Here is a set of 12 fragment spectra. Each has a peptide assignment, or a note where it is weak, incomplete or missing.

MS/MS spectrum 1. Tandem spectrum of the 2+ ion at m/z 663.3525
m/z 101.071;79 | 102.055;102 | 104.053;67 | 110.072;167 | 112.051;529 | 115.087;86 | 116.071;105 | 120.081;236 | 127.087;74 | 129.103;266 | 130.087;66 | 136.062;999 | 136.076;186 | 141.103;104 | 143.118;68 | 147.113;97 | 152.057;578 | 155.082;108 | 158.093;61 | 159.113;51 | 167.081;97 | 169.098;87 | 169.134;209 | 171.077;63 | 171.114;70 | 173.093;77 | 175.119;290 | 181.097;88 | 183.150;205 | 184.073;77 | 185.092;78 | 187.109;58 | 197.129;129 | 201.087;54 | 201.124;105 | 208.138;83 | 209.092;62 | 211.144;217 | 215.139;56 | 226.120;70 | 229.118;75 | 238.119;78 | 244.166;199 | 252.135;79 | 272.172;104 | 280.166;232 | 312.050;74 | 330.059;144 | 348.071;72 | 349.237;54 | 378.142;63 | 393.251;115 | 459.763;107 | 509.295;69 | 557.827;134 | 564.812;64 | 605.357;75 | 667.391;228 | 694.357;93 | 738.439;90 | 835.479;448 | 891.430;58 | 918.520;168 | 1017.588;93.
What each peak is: 175.119 [y1 +R], 272.172 [y2 +P], 667.391 [y6], 835.479 [y8 +PA], 211.144 [b2 +LP], 158.093 [y1-NH3], 918.520 [y9-H3PO4], 459.763 [y9-H3PO4++], 1017.588 [y10-H3PO4], 509.295 [y10-H3PO4++], 557.827 [y11-H3PO4++], 393.251 [b4-H3PO4], 183.150 [a2], 378.142 [int PVT[Phospho]], 101.071 [immonium Q]
Best hit: LPVT[Phospho]PAPIQGPR, 99%

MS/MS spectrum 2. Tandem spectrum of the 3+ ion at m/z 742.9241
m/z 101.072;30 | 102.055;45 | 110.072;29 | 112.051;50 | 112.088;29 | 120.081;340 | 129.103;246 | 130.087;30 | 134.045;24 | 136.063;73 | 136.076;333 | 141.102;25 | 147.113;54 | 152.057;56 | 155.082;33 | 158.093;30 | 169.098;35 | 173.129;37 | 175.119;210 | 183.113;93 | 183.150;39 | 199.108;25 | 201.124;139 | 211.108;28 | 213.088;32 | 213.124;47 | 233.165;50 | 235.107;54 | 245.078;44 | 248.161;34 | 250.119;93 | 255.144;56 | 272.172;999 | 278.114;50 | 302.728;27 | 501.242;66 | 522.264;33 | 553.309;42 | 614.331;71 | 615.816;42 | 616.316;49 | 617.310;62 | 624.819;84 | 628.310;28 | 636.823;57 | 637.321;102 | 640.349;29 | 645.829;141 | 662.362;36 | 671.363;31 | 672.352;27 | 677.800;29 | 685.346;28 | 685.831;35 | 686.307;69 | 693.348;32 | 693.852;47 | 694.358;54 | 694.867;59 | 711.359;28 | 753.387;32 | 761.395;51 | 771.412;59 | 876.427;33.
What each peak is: 175.119 [y1 +R], 272.172 [y2 +P], 501.242 [y4 +ND], 614.331 [y5 +I], 761.395 [y6 +F], 876.427 [y7 +D], 278.114 [b2 +NY], 158.093 [y1-NH3], 255.144 [y2-NH3], 250.119 [a2], 213.088 [int DP], 245.078 [int ED], 102.055 [immonium E], 112.088 [immonium R-NH3], 120.081 [immonium F], 136.076 [immonium Y]
Best hit: NYDS[Phospho]TEDS[Phospho]DYDFINDPR at M+1, 25%; NYDSTEDS[Phospho]DY[Phospho]DFINDPR at M+1, 15%; NYDST[Phospho]EDS[Phospho]DYDFINDPR at M+1, 15%; NYDS[Phospho]TEDSDY[Phospho]DFINDPR at M+1, 10%; another sequence or form, 35%

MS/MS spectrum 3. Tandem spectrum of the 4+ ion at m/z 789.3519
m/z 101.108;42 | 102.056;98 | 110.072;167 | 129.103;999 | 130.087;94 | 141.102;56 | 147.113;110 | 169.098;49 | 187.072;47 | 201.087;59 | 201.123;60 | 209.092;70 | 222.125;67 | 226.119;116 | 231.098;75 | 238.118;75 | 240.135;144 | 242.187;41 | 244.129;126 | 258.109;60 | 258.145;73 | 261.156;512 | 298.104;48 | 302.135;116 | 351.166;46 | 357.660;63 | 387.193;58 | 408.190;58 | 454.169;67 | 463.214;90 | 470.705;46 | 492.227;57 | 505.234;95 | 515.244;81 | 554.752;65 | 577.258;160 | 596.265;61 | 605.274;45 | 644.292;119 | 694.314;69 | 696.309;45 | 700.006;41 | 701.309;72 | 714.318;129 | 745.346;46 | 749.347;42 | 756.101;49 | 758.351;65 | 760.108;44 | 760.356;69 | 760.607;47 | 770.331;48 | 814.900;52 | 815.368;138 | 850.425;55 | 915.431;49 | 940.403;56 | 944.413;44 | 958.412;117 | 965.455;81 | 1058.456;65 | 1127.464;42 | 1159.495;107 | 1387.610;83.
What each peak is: 147.113 [y1 +K], 261.156 [y2 +N], 463.214 [y4 +SD], 577.258 [y5 +N], 714.318 [y6 +H], 357.660 [y6++], 815.368 [y7 +T], 408.190 [y7++], 944.413 [y8 +E], 1058.456 [y9 +N], 1159.495 [y10 +T], 1387.610 [y12 +DI], 694.314 [y12++], 758.351 [y13++ +K], 814.900 [y14++ +L], 850.425 [y15++ +A], 965.455 [y17++ +TE], 700.006 [y19+++ +PA], 258.145 [b2 +KE], 387.193 [b3 +E], 515.244 [b5 +GA], 644.292 [b6 +E], 701.309 [b7 +G], 129.103 [y1-H2O], 130.087 [y1-NH3], 244.129 [y2-NH3], 696.309 [y6-H2O], 749.347 [y13-H2O++], 240.135 [b2-H2O], 770.331 [b8-H2O], 958.412 [b10-H3PO4], 101.108 [a1], 141.102 [int PA-CO], 169.098 [int PA], 187.072 [int EG], 201.087 [int AE], 231.098 [int TE], 242.187 [int LK], 258.109 [int EGA], 302.135 [int ATE], 454.169 [int HNSD], 102.056 [immonium E], 110.072 [immonium H]
Best hit: KEEGAEGSTS[Phospho]PATEALKDITNETHNSDNK at M+1, 65%; KEEGAEGS[Phospho]TSPATEALKDITNETHNSDNK at M+1, 20%; KEEGAEGST[Phospho]SPATEALKDITNETHNSDNK at M+1, 10%

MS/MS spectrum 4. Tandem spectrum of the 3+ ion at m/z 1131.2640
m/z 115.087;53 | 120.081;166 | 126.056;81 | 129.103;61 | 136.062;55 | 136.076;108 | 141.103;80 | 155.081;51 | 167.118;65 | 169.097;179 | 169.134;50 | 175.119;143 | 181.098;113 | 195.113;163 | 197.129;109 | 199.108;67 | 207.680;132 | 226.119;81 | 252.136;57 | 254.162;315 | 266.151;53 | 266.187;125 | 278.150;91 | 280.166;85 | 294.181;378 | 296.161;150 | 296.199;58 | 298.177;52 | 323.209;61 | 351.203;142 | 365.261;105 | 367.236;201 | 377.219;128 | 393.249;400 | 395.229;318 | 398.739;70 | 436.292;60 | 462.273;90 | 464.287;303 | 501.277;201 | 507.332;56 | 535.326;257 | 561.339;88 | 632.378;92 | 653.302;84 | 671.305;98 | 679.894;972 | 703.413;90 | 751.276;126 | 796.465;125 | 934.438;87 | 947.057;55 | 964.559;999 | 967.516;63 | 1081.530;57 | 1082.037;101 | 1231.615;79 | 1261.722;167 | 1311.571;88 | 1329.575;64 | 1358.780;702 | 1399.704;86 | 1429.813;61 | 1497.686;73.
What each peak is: 175.119 [y1 +R], 501.277 [y5], 796.465 [y8 +PVV], 398.739 [y8++], 964.559 [y10 +PA], 1261.722 [y13 +PTV], 1358.780 [y14 +P], 679.894 [y14++], 1429.813 [y15 +A], 947.057 [y20++], 254.162 [b2 +RP], 751.276 [b6], 1329.575 [b12], 1497.686 [b14 +PA], 653.302 [b6-H3PO4], 934.438 [b9-H3PO4], 1231.615 [b12-H3PO4], 1311.571 [b12-H2O], 1399.704 [b14-H3PO4], 967.516 [b20-H3PO4++], 141.103 [int PA-CO], 167.118 [int PP-CO], 169.097 [int PA], 169.134 [int VP-CO], 181.098 [int PT-H2O], 195.113 [int PP], 197.129 [int VP], 199.108 [int PT], 266.151 [int PAP], 278.150 [int PPT-H2O], 280.166 [int PTV-H2O], 294.181 [int PPV], 296.161 [int PPT], 296.199 [int PVV], 298.177 [int PTV], 367.236 [int PVVA], 393.249 [int PPVV], 395.229 [int PTVP], 462.273 [int PAPPV], 464.287 [int PPVVA], 535.326 [int PPVVAA], 561.339 [int PAPPVV]
Best hit: RPS[Phospho]SENPPSPTVPAPPVVAAPPTVPAPVVPASAR at M+2, 40%; RPSS[Phospho]ENPPSPTVPAPPVVAAPPTVPAPVVPASAR at M+2, 35%; RPSSENPPS[Phospho]PTVPAPPVVAAPPTVPAPVVPASAR at M+2, 10%

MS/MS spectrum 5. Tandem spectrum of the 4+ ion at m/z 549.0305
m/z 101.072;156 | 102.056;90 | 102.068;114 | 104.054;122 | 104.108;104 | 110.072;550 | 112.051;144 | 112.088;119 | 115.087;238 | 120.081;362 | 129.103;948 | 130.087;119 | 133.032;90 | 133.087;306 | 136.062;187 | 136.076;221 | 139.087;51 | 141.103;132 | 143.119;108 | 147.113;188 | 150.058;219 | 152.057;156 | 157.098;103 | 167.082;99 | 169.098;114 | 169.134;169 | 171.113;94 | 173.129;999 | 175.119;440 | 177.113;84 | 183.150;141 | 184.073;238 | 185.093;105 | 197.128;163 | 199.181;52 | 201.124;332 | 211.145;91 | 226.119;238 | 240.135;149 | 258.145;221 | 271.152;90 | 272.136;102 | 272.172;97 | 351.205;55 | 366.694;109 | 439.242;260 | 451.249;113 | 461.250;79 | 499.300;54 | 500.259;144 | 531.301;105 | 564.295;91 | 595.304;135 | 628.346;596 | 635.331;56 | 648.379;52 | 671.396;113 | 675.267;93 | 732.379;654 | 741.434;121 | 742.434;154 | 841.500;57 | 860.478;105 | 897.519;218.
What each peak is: 175.119 [y1 +R], 564.295 [y4 +FQN], 635.331 [y5 +A], 732.379 [y6 +P], 366.694 [y6++], 860.478 [y7 +K], 271.152 [b2 +RN], 272.136 [y2-NH3], 439.242 [b4-H2O], 101.072 [immonium Q], 112.088 [immonium R-NH3], 120.081 [immonium F]
Best hit: RNSVSS[Phospho]PQISPVKPAFQNR at M+1, 30%; RNS[Phospho]VSSPQISPVKPAFQNR at M+1, 25%; RNSVSSPQIS[Phospho]PVKPAFQNR at M+1, 15%; RNSVS[Phospho]SPQISPVKPAFQNR at M+1, 5%; another sequence or form, 25%

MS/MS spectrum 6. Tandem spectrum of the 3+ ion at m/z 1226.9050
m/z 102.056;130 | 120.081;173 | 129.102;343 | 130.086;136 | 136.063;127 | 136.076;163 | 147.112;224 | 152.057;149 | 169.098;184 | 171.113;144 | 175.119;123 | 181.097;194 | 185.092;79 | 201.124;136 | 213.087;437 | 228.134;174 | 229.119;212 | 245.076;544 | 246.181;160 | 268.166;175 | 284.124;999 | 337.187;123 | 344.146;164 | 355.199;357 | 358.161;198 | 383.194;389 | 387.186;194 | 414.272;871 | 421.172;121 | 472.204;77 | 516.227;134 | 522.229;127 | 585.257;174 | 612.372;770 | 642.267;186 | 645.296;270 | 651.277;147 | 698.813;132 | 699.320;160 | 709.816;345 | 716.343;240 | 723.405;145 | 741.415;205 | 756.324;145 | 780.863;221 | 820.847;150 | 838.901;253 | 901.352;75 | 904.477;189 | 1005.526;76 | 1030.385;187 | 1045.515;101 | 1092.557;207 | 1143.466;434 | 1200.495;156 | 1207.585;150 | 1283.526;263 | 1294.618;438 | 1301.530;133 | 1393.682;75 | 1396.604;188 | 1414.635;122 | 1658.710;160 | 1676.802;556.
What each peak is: 147.112 [y1 +K], 246.181 [y2 +V], 414.272 [y4 +PA], 612.372 [y6 +PT], 741.415 [y7 +E], 904.477 [y8 +Y], 1005.526 [y9 +T], 1092.557 [y10 +S], 1207.585 [y11 +D], 1294.618 [y12 +S], 1393.682 [y13 +V], 1676.802 [y16 +PDA], 838.901 [y16++], 129.102 [y1-H2O], 130.086 [y1-NH3], 723.405 [y7-H2O], 901.352 [b7-NH3], 1030.385 [b8-NH3], 1143.466 [b9-NH3], 1200.495 [b10-NH3], 1301.530 [b11-NH3], 651.277 [b11-NH3++], 1414.635 [b12-NH3], 1658.710 [b14-NH3], 169.098 [int PA], 171.113 [int LG], 185.092 [int PD-CO], 201.124 [int ID-CO], 213.087 [int PD], 228.134 [int VAG], 229.119 [int ID], 245.076 [int DE], 268.166 [int PAV], 284.124 [int PDA], 344.146 [int DEV], 358.161 [int IDE], 383.194 [int VPDA], 387.186 [int GTID], 102.056 [immonium E], 136.076 [immonium Y]
Best hit: QEPT[Phospho]PERELGTIDEVAGVPDAVSDSTYEPTPAVK at M+1, 90%

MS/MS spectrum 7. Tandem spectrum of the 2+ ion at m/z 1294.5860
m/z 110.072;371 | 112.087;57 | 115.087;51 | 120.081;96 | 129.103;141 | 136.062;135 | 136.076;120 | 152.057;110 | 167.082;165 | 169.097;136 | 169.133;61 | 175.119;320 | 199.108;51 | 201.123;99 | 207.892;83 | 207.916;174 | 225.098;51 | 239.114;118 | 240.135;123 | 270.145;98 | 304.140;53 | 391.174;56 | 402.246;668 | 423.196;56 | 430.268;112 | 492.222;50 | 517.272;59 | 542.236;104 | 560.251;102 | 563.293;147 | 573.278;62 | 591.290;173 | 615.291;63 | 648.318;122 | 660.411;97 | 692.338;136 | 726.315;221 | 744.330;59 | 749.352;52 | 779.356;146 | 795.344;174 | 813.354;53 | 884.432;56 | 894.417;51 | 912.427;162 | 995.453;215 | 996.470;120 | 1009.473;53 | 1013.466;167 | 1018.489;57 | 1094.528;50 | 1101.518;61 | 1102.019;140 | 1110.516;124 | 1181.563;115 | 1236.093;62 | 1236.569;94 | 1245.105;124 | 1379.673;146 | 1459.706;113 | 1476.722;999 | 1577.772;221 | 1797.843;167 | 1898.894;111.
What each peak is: 175.119 [y1 +R], 402.246 [y3 +NL], 517.272 [y4 +D], 648.318 [y5 +M], 779.356 [y6 +M], 1094.528 [y9 +TTL], 1181.563 [y10 +S], 1379.673 [y12 +PT], 1476.722 [y13 +P], 1577.772 [y14 +T], 1797.843 [y16 +GY], 1898.894 [y17 +T], 1018.489 [y18++ +H], 1110.516 [y20++ +PS], 201.123 [b2 +SI], 1459.706 [y13-NH3], 1009.473 [y18-H2O++], 1101.518 [y20-H2O++], 1102.019 [y20-NH3++], 270.145 [b3-H3PO4], 591.290 [b6-H3PO4], 692.338 [b7-H3PO4], 749.352 [b8-H3PO4], 912.427 [b9-H3PO4], 1013.466 [b10-H3PO4], 1245.105 [precursor-H3PO4++], 199.108 [int TP], 225.098 [int SH], 239.114 [int HT], 423.196 [int PSHT], 110.072 [immonium H], 112.087 [immonium R-NH3], 136.076 [immonium Y]
Best hit: SIS[Phospho]PSHTGYTPPTSTTLMMDNLR at M+1, 65%; SISPS[Phospho]HTGYTPPTSTTLMMDNLR at M+1, 30%

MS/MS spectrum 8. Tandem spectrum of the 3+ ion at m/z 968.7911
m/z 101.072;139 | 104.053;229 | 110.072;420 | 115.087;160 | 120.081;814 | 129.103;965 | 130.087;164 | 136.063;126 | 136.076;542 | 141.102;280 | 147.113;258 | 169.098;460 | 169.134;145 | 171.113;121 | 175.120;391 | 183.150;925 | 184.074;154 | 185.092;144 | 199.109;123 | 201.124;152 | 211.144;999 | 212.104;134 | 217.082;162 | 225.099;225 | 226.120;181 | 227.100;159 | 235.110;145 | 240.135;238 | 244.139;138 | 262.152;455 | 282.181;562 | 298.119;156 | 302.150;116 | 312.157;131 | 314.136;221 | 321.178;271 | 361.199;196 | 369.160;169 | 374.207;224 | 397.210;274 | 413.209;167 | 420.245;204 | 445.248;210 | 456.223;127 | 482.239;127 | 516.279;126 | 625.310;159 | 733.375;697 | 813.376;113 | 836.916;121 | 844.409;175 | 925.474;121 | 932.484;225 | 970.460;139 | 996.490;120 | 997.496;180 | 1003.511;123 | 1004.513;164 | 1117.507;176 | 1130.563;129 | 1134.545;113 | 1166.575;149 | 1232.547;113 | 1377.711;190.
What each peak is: 175.120 [y1 +R], 262.152 [y2 +S], 970.460 [y8], 244.139 [b2 +SR], 1117.507 [b10], 1232.547 [b11 +D], 226.120 [b4-H2O++], 625.310 [b6-H3PO4], 1134.545 [b11-H3PO4], 312.157 [int PVD], 101.072 [immonium Q], 120.081 [immonium F], 136.076 [immonium Y]
Best hit: SRPQSS[Phospho]PTPVDPLSEKFSETYLDSR at M+1, 55%; SRPQSSPT[Phospho]PVDPLSEKFSETYLDSR at M+1, 15%; another sequence or form, 30%

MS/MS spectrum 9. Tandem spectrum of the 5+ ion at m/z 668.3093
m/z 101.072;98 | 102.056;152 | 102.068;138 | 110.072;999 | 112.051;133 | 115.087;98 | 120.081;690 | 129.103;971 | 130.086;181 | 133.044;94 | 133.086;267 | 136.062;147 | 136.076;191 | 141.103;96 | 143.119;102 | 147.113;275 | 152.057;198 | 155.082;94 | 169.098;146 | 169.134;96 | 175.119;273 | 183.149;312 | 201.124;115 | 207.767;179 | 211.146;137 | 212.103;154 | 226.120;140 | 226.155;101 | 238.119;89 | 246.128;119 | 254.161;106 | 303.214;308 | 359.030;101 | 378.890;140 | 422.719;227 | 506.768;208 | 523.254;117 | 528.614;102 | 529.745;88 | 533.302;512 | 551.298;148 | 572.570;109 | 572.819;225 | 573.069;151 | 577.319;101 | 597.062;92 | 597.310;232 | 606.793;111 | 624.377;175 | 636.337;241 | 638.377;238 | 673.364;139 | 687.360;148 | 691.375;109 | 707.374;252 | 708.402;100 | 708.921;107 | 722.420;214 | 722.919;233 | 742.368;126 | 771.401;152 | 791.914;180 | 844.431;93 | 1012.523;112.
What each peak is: 175.119 [y1 +R], 303.214 [y2 +K], 606.793 [y10++], 742.368 [y13++ +SAL], 254.161 [b2 +RP], 529.745 [b11-H3PO4++], 101.072 [immonium Q], 110.072 [immonium H], 136.076 [immonium Y]
Best hit: RPNS[Phospho]TGHGPDGMTPGTPLSALPHQGYPDDKR at M+1, 30%; RPNST[Phospho]GHGPDGMTPGTPLSALPHQGYPDDKR at M+1, 15%; another sequence or form, 55%

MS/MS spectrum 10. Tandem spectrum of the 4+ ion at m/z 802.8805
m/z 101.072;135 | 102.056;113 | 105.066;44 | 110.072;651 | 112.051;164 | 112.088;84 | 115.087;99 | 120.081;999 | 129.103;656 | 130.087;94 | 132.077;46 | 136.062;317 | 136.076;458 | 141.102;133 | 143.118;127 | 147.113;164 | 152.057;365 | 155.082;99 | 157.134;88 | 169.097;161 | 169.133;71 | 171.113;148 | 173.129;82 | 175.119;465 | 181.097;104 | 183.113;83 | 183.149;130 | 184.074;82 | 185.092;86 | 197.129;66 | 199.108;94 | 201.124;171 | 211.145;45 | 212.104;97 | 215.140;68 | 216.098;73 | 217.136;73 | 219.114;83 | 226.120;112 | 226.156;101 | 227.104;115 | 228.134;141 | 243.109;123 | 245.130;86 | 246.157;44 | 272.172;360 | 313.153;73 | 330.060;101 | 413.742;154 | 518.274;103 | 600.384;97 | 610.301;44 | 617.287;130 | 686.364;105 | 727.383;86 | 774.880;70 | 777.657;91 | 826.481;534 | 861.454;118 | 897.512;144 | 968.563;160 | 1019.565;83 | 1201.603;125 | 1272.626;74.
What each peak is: 175.119 [y1 +R], 861.454 [y7], 1201.603 [y10 +PEN], 1272.626 [y11 +A], 226.156 [b2 +KP], 105.066 [b2-NH3++], 101.072 [immonium Q], 102.056 [immonium E], 110.072 [immonium H], 112.088 [immonium R-NH3], 136.076 [immonium Y]
Best hit: KPGTSSRAPSVAPSY[Phospho]C[Carbamidomethyl]HAAPENPQYAQVR at M+2, 5%; KPGTSSRAPS[Phospho]VAPSYC[Carbamidomethyl]HAAPENPQYAQVR at M+2, 5%; KPGTSS[Phospho]RAPSVAPSYC[Carbamidomethyl]HAAPENPQYAQVR at M+2, 5%; KPGTS[Phospho]SRAPSVAPSYC[Carbamidomethyl]HAAPENPQYAQVR at M+2, 5%; another sequence or form, 80%

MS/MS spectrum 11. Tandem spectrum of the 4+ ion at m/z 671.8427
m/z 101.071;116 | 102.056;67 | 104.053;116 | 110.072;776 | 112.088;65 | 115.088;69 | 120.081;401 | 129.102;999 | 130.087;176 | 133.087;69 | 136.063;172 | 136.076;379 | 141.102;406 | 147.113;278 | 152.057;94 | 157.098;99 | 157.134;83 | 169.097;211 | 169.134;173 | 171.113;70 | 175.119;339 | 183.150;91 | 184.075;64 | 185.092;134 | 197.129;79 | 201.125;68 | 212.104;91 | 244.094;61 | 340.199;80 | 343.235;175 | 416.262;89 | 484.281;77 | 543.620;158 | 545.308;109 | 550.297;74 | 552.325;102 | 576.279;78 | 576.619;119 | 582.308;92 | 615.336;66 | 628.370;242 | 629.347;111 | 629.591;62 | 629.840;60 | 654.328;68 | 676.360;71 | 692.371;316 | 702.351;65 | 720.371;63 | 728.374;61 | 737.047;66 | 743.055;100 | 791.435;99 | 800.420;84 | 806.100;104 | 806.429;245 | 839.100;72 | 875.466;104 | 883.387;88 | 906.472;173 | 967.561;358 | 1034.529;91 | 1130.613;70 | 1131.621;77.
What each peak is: 147.113 [y1 +K], 343.235 [y3 +PV], 628.370 [y6 +PTS], 967.561 [y9 +PNK], 484.281 [y9++], 1130.613 [y10 +Y], 169.097 [b2 +AP], 720.371 [b7], 906.472 [b9 +SV], 129.102 [y1-H2O], 130.087 [y1-NH3], 676.360 [y12-NH3++], 141.102 [a2], 340.199 [int PNK], 101.071 [immonium Q], 110.072 [immonium H], 112.088 [immonium R-NH3], 136.076 [immonium Y], 1131.621 [y10 isotope]
Best hit: APSNRPPSVLS[Phospho]QTHYPNKPTSPVK at M+2, 55%; APSNRPPSVLSQT[Phospho]HYPNKPTSPVK at M+2, 20%; APSNRPPSVLSQTHY[Phospho]PNKPTSPVK at M+2, 10%; another sequence or form, 15%

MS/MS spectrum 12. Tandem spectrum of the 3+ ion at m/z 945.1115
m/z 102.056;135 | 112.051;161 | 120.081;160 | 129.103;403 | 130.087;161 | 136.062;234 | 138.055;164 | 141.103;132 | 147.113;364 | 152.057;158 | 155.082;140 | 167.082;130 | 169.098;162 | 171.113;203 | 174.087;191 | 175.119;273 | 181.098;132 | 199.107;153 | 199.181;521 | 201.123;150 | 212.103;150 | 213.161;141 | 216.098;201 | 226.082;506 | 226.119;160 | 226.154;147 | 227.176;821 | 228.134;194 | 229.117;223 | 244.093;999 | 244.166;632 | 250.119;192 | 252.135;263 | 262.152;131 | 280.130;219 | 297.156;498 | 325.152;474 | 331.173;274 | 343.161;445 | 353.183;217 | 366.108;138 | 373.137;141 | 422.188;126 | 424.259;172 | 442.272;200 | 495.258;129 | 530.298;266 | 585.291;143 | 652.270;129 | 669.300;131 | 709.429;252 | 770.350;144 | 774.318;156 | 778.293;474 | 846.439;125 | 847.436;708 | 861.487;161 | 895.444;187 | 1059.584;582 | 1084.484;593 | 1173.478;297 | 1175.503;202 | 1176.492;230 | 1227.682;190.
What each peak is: 147.113 [y1 +K], 861.487 [y8], 1059.584 [y10 +PT], 530.298 [y10++], 1227.682 [y12 +PA], 244.093 [b2 +EN], 343.161 [b3 +V], 129.103 [y1-H2O], 130.087 [y1-NH3], 226.082 [b2-H2O], 325.152 [b3-H2O], 102.056 [a1], 216.098 [a2], 353.183 [int PTGP], 366.108 [int PST[Phospho]], 120.081 [immonium F]
Best hit: ENVQPGNNTANTPST[Phospho]PAPTGPTQAFIK at M+1, 20%; ENVQPGNNTANT[Phospho]PSTPAPTGPTQAFIK at M+1, 20%; ENVQPGNNTANTPS[Phospho]TPAPTGPTQAFIK at M+1, 10%; another sequence or form, 50%

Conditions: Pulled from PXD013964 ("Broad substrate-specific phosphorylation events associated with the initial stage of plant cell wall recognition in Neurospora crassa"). Origin (species): Neurospora crassa. The proteins were cleaved with trypsin. Mass spectrometer: Q Exactive.